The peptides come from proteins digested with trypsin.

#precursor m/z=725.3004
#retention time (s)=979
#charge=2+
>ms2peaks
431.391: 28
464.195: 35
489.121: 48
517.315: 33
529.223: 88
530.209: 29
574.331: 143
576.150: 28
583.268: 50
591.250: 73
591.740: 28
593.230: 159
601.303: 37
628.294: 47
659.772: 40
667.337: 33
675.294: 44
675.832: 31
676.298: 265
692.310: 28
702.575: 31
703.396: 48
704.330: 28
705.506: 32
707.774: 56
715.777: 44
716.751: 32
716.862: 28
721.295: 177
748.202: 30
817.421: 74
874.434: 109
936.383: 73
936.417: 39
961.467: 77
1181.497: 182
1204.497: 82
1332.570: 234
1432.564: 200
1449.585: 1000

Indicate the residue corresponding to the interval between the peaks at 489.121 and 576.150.
The match is serine (S): gap 87.029, residue mass 87.032.

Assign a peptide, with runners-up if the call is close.
MNY(+79.97)SGDQGQTIR (99%)

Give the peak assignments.
- b3, 489.12
- y4, 517.32
- y5, 574.33
- b4, 576.15
- y11^2+, 659.77
- precursor-H3PO4^2+, 676.30
- b6, 748.20
- y7, 817.42
- y8, 874.43
- y9, 961.47
- y10, 1204.50
- precursor, 1449.59

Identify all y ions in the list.
y4, y5, y7, y8, y9, y10 and y11.

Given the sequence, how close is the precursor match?
The error is +7.4 ppm relative to the theoretical m/z of 725.2950.

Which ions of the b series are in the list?
b3, b4 and b6.